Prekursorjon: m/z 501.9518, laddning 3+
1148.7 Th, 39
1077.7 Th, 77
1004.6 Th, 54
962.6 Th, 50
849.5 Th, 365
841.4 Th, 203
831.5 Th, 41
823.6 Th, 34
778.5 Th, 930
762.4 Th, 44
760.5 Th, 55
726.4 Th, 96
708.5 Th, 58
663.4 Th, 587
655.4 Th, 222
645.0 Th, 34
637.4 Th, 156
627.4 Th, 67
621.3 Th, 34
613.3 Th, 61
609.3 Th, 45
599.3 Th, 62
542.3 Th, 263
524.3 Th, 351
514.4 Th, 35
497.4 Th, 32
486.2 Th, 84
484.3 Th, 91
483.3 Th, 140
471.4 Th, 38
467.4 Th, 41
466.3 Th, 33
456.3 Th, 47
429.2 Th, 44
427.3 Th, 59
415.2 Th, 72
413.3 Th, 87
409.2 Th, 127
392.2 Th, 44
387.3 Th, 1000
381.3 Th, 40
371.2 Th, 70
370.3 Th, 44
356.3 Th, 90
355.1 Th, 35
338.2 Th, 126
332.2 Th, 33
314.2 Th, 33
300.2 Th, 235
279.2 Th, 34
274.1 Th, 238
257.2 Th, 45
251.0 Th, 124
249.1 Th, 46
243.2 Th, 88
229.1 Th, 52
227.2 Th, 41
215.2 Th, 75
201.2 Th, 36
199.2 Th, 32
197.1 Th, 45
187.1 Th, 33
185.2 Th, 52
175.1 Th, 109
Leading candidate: ELLADLADYLIVR, 99%
PTMs: none
Monoisotopic mass: 1502.8344 Da
Mass error: -0.6 ppm
Share of listed intensity explained: 75%
Cleavages seen: 11 of 12
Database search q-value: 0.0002
Residues whose order the peaks leave open: E1-L2
Peak identities:
387.3 → y3
778.5 → y6
663.4 → y5
849.5 → y7
524.3 → b5-H2O
542.3 → b5
274.1 → y2
655.4 → b6
841.4 → b8
637.4 → b6-H2O
483.3 → y4-NH3
409.2 → b4-H2O
338.2 → b3-H2O
251.0 → y4²⁺
175.1 → y1
726.4 → b7
356.3 → b3
243.2 → b2
1077.7 → y9
215.2 → a2
427.3 → b4
1004.6 → b9
962.6 → y8
257.2 → y2-NH3
370.3 → y3-NH3
831.5 → y7-H2O
1148.7 → y10
332.2 → y5²⁺

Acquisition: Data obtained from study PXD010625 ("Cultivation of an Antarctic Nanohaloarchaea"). Sample details: run type: fraction series; organism: Candidatus Nanohaloarchaeum antarcticus with Halorubrum lacusprofundi (enrichment co-culture); material: cells (whole cell protein extract); extract: SDS-PAGE gel slice, in-gel trypsin digest; fraction: gel slice below 52 kDa. Protease used: trypsin. The data come from Orbitrap Fusion Lumos. Fragments were measured at unit resolution, so match them within 0.5 m/z.